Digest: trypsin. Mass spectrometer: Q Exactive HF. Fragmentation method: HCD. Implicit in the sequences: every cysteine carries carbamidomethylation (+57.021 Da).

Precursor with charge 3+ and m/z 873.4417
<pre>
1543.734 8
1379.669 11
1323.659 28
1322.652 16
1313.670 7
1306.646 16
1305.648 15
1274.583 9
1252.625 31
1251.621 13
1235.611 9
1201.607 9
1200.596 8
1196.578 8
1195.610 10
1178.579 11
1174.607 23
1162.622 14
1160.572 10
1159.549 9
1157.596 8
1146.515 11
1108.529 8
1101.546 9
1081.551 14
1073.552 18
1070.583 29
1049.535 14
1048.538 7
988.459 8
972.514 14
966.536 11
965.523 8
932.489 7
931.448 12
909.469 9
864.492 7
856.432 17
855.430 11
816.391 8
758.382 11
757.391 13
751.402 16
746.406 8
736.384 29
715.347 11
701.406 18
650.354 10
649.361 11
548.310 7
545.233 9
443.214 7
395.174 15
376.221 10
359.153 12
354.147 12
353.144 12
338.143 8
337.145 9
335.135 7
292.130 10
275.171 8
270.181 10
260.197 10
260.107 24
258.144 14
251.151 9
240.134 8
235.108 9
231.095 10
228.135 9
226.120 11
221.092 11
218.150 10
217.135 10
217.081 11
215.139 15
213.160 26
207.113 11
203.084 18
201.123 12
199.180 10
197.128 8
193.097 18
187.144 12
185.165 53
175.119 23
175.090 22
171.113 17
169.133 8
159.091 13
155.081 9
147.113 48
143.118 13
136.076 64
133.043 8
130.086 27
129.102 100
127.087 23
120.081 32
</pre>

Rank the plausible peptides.
VLN(deam)DKWGITDGLMTTVHSTTATQK (good, 95%)

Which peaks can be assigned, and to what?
{"129.102": "y1-H2O", "130.086": "y1-NH3", "147.113": "y1", "159.091": "imm W", "185.165": "a2", "213.160": "b2", "258.144": "y2-NH3", "275.171": "y2", "376.221": "y3", "443.214": "b4", "545.233": "internal N(deam)DKW", "548.310": "y5", "649.361": "y6", "736.384": "y7", "757.391": "b6", "855.430": "y8-H2O", "856.432": "y8-NH3", "909.469": "b8-H2O", "972.514": "y9", "1073.552": "y10", "1157.596": "y11-NH3", "1174.607": "y11", "1200.596": "b11", "1201.607": "b11 M+1", "1251.621": "y23-NH3++", "1305.648": "y12", "1306.646": "y12 M+1", "1313.670": "b12"}

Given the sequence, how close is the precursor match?
Error in ppm: -1.0 (calculated m/z 873.4425).

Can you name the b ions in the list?
b2, b4, b6, b11 and b12.